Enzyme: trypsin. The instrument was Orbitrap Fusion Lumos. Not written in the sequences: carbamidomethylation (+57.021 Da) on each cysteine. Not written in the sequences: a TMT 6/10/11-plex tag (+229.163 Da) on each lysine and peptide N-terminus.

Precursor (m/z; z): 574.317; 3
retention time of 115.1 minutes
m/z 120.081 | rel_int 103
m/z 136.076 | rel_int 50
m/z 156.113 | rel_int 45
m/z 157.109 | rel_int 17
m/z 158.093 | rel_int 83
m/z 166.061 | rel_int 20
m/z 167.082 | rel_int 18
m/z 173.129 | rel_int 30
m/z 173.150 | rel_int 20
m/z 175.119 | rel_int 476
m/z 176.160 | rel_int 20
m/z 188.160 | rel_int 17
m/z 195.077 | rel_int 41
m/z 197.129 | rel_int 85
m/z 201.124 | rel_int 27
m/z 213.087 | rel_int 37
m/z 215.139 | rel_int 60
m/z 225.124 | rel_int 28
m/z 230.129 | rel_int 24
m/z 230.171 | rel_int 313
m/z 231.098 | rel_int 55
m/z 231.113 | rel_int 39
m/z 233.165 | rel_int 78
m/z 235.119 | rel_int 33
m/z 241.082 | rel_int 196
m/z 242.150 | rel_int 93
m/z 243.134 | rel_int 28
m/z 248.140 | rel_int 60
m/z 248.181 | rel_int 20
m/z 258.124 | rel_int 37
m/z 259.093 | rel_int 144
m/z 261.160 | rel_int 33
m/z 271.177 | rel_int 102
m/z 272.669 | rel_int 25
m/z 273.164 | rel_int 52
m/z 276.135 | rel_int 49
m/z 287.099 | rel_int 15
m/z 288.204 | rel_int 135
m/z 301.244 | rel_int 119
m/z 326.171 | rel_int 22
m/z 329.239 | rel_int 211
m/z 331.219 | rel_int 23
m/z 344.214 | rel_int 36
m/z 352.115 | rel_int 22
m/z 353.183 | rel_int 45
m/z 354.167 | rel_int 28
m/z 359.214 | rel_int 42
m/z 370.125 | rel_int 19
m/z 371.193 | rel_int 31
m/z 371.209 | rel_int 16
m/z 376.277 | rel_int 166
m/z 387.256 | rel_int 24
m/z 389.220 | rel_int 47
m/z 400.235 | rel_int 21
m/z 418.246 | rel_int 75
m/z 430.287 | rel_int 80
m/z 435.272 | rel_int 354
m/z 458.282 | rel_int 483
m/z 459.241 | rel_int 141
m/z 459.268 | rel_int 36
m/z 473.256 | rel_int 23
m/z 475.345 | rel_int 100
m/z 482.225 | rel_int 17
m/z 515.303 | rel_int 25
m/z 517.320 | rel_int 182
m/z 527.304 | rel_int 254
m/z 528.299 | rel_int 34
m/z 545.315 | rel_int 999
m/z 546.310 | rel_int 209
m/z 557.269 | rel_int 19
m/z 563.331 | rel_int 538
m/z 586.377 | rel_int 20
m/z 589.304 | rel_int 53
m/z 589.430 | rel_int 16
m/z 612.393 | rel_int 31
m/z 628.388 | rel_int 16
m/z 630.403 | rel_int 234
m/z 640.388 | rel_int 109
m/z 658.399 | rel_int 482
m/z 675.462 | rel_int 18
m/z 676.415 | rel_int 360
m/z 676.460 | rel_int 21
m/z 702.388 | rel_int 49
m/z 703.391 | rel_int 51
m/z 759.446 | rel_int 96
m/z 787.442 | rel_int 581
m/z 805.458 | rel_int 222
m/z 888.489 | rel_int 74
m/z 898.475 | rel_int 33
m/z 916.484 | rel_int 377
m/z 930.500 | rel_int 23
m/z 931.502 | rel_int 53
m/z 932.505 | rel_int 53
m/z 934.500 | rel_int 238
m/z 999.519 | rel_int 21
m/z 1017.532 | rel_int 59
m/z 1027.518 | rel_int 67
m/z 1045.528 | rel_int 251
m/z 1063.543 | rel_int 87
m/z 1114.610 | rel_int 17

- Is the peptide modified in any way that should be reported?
  No modifications to list.

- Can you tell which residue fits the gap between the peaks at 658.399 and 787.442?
  It works out to 129.043, which fits glutamate (E) (residue mass 129.043).

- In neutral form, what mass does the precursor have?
  From (m/z − 1.00728) × 3 we get 1719.929 Da.

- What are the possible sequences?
  VESLEEEIQFLR (99%)

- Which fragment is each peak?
  545.315 = b3, 787.442 = b5, 563.331 = y4, 458.282 = b2, 658.399 = b4, 175.119 = y1, 916.484 = b6, 676.415 = y5, 435.272 = y3, 230.171 = cleaved tag, 527.304 = b3-H2O, 1045.528 = b7, 934.500 = y7, 630.403 = a4, 805.458 = y6, 329.239 = b1, 546.310 = y4-NH3, 241.082 = internal EE-H2O, 517.320 = a3, 259.093 = internal EE, 459.241 = y7-NH3++, 288.204 = y2, 301.244 = a1, 640.388 = b4-H2O, 120.081 = imm. F, 271.177 = y2-NH3, 759.446 = a5, 242.150 = internal IQ, 1063.543 = y8, 158.093 = y1-NH3, 430.287 = a2, 233.165 = internal FL-CO, 418.246 = y3-NH3, 888.489 = a6, 1027.518 = b7-H2O, 215.139 = internal LE-CO, 248.140 = internal QF-CO, 1017.532 = a7, 231.098 = internal EE-CO, 276.135 = internal QF, 389.220 = internal IQF, 353.183 = internal EIQ-H2O, 898.475 = b6-H2O, 261.160 = internal FL, 371.193 = internal EIQ, 173.129 = internal SL-CO, 243.134 = internal LE, 225.124 = internal LE-H2O, 201.124 = internal SL, 157.109 = y1-H2O

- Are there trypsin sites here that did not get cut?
  No site was missed.

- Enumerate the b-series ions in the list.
  b1, b2, b3, b4, b5, b6 and b7.

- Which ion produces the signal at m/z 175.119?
  m/z 175.119 is identified as y1, representing the last residue (R), charge 1+.